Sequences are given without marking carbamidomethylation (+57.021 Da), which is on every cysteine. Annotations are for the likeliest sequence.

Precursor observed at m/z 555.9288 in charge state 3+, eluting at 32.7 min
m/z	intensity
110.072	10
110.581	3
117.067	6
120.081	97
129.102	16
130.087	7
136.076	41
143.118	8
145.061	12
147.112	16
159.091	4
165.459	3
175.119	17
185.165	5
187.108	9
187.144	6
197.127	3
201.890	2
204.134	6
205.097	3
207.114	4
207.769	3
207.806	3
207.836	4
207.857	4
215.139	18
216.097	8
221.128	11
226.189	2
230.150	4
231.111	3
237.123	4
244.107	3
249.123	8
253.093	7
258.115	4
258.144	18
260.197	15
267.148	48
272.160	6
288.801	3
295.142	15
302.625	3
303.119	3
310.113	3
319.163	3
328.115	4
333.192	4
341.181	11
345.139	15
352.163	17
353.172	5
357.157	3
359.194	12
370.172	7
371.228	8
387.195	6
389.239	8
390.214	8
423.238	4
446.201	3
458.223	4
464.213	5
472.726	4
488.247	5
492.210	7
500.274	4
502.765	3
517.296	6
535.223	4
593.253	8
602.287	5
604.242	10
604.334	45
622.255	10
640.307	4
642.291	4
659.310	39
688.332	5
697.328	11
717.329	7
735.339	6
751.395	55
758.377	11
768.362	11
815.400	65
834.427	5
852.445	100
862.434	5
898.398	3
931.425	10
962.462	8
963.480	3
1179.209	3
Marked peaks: 136.076 imm(Y), 147.112 y1, 129.102 y1-H2O, 697.328 y6, 768.362 y7, 604.242 b6-H2O, 110.072 imm(H), 622.255 b6, 931.425 y8, 390.214 y3, 130.087 y1-NH3, 253.093 b2, 717.329 b7-H2O, 735.339 b7, 535.223 b5, 640.307 y5, 159.091 imm(W), 333.192 y2, 898.398 b8, 310.113 b3, 303.119 b6-NH3++, 302.625 b6-H2O++
Candidate: DHGPQSIYAGSYGWK (almost certain, 99%)
PTMs: none
Molecular formula: C76H104N20O23
Monoisotopic mass: 1664.7583 Da
Precursor mass error: +3.7 ppm
Explained intensity: 18%
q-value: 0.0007
Order taken from the database: D1-H2, P4-Q5, S11-Y12

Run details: The enzyme used for digestion was trypsin. Acquisition: HCD on Q Exactive.